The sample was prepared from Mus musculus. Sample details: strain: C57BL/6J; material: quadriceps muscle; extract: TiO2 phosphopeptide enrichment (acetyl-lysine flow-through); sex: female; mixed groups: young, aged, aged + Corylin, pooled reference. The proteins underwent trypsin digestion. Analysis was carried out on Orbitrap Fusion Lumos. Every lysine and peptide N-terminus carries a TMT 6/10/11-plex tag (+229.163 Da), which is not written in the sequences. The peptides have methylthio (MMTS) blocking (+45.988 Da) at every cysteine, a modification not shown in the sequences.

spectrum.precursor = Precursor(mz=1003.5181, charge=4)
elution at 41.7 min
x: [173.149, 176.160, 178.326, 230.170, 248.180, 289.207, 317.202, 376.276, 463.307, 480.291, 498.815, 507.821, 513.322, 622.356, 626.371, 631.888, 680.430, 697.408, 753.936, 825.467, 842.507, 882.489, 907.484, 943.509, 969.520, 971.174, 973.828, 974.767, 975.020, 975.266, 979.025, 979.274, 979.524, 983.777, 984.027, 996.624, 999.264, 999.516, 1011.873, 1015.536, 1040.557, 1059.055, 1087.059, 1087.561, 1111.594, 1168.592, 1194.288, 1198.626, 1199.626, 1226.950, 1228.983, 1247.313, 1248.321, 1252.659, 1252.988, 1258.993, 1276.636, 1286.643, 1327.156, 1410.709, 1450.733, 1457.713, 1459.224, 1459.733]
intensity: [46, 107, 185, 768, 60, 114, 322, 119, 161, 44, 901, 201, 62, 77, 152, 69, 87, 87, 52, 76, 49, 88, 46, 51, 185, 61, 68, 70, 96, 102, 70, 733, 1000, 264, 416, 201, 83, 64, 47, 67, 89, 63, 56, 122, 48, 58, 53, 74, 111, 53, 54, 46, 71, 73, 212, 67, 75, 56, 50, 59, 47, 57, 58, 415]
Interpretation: SPVGKS[+79.9663]PPATGSAYGSSQKEESAASGGAAYSK 95%
Calculated mass: 4010.0445 Da
Precursor error: -0.3 ppm
Explained intensity: 44%
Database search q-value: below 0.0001
Protein match: Thyroid hormone receptor-associated protein 3 (Thrap3, Q569Z6)
Location: 315-346
Order not fixed by the main ion series: P2-V3, G4-S6, P8-A13, G15-Q18, K19-E21, G27-A28
Assigned peaks:
498.815,b6-H3PO4++
230.170,tag ion
317.202,b1
996.624,b6-H3PO4
969.520,y8
463.307,y2
626.371,y3
1087.561,y18++ 13C
376.276,y1
289.207,a1
1040.557,y9
882.489,y7
697.408,y4
999.264,prec-NH3++++
825.467,y6
1198.626,y11
979.025,prec-H3PO4++++
999.516,prec-NH3++++ 13C
513.322,b3
1410.709,y25++
1168.592,y19++
1459.224,y26++
1087.059,y18++
753.936,b12-H3PO4++
1111.594,y10
1450.733,b22++
907.484,y14++